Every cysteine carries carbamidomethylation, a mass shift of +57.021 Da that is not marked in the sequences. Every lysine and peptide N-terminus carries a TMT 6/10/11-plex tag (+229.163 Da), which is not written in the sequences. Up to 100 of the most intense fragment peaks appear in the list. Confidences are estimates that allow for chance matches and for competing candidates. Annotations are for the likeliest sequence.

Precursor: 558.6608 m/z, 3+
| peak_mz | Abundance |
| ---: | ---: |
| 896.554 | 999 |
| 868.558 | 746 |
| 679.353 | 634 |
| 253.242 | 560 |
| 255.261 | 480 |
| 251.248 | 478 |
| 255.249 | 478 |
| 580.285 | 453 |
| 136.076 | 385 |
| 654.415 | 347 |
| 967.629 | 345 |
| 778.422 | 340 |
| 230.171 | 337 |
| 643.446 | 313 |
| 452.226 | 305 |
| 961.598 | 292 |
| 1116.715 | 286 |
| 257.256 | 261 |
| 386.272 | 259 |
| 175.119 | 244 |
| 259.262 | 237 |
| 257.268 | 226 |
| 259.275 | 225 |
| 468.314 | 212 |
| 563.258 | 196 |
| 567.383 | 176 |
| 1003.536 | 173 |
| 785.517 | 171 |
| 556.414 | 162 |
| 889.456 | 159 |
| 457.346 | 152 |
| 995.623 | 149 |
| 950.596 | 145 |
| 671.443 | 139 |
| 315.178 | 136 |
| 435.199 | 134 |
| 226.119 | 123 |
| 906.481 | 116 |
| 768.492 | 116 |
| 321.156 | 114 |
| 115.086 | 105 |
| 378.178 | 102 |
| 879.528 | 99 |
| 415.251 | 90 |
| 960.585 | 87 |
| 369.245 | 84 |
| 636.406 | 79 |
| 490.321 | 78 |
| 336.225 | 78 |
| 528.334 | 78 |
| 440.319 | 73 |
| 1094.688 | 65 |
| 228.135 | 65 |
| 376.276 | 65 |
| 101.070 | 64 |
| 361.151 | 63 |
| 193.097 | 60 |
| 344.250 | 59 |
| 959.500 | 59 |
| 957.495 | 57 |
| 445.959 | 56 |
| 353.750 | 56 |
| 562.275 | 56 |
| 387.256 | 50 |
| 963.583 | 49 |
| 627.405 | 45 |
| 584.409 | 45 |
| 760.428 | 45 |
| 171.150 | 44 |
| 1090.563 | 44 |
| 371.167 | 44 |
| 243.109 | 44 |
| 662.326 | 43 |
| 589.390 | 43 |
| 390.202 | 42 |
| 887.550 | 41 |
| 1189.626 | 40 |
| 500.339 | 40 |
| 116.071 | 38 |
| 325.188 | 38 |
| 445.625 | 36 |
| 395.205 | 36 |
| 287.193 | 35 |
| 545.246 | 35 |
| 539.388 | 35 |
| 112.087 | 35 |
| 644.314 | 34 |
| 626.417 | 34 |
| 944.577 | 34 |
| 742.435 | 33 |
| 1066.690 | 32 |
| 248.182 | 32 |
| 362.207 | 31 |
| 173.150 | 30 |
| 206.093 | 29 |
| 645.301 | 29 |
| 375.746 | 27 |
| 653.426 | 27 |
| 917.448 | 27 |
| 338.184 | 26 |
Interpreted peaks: 896.554 b6, 868.558 a6, 679.353 y6, 580.285 y5, 136.076 Imm-Y, 654.415 b4-NH3, 967.629 a7, 778.422 y7, 230.171 tag ion, 643.446 a4, 452.226 y4, 386.272 b1, 175.119 y1, 468.314 b2-NH3, 563.258 y5-NH3, 567.383 b3-NH3, 1003.536 y9, 556.414 a3, 889.456 y8-NH3, 457.346 a2, 995.623 b7, 671.443 b4, 435.199 y4-NH3, 226.119 internal PQ, 906.481 y8, 768.492 b5, 321.156 y2-NH3, 378.178 y3-NH3, 879.528 b6-NH3, 336.225 b4++, 1094.688 b8, 228.135 internal QV, 101.070 Imm-Q, 584.409 b3, 1090.563 y10, 243.109 internal QGG, 662.326 y6-NH3, 1189.626 y11, 325.188 internal PQV, 395.205 y3, 112.087 Imm-R-NH3, 1066.690 a8, 375.746 b5-H2O++, 653.426 b4-H2O, 338.184 y2
Matches:
- RVVSPQVVQGGYR [0.99]
Mods: only the fixed ones
Formula: C71[13C]4H125N22[15N]O20
Calculated mass: 1672.9576 Da
Precursor error: +1.8 ppm
Share of listed intensity explained: 59%
Bonds covered: 12 of 12
Neutral mass: 1672.961 Da
Residues whose order the peaks leave open: none

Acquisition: Organism: Mytilus galloprovincialis. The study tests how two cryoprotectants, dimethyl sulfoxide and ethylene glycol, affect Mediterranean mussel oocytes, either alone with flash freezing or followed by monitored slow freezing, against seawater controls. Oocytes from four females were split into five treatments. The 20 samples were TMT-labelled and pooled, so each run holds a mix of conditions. Recorded for this sample: material: oocytes; multiplexed conditions: seawater control, DMSO 1.5 M, ethylene glycol 1.5 M, each cryoprotectant with flash freezing or monitored slow freezing; fraction: 6. Protease: trypsin. Source instrument: LTQ Orbitrap Elite.